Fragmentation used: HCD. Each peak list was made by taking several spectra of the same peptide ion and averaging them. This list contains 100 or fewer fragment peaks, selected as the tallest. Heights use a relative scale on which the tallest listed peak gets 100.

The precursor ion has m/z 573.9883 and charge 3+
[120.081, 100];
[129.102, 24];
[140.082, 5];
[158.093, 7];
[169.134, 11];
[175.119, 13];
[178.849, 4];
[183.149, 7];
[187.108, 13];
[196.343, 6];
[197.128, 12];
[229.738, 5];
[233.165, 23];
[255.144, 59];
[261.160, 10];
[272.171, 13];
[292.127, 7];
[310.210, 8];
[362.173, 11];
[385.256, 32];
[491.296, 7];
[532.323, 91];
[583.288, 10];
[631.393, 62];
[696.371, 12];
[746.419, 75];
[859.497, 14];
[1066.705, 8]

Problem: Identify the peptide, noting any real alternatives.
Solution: EMKPVIYLDVFLPR [confident, 99%]

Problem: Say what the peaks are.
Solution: 120.081 (immonium F); 532.323 (y4); 746.419 (y6); 631.393 (y5); 255.144 (y2-NH3); 385.256 (y3); 233.165 (internal FL-CO); 859.497 (y7); 272.171 (y2); 175.119 (y1); 197.128 (internal PV); 169.134 (internal PV-CO); 362.173 (internal DVF); 261.160 (internal FL); 310.210 (internal PVI); 158.093 (y1-NH3)